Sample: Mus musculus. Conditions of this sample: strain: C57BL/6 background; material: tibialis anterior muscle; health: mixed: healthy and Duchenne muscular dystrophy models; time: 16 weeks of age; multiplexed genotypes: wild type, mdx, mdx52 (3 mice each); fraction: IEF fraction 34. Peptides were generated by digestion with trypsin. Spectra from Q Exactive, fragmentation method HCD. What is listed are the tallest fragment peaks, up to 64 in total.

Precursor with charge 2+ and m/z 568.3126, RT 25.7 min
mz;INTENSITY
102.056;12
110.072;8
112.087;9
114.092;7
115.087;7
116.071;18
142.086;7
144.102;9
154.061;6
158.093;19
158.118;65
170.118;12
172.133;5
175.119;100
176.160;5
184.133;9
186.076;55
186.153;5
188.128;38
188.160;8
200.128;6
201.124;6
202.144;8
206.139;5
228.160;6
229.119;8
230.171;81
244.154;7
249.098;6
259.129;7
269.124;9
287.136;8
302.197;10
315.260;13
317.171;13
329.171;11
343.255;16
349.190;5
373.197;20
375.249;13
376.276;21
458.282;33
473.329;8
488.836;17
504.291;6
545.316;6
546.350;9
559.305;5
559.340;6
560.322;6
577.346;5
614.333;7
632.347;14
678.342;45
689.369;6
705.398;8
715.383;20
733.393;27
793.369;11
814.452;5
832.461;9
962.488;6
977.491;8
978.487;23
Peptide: [TMT6plex]-IDSSTVER (prob. 99%)
Mods: a TMT 6/10/11-plex tag on the N-terminus | Formula: C44[13C]4H83N12[15N]O18 | Error: +2.0 ppm | Intensity explained: 46% | Source protein: Ataxin-1 (Atxn1, P54254) | Organism: Mus musculus | Precursor neutral mass: 1134.611 Da | Order not fixed by the main ion series: none
Annotated peaks: 102.056 is Imm-E, 112.087 is Imm-R-NH3, 158.093 is y1-NH3+, 175.119 is y1+, 230.171 is intact tag, 287.136 is y2-NH3+, 315.260 is a1+, 343.255 is b1+, 458.282 is b2+, 545.316 is b3+, 559.305 is parent-H2O++, 614.333 is b4-H2O+, 632.347 is b4+, 678.342 is y6+, 705.398 is a5+, 715.383 is b5-H2O+, 733.393 is b5+, 793.369 is y7+, 814.452 is b6-H2O+, 832.461 is b6+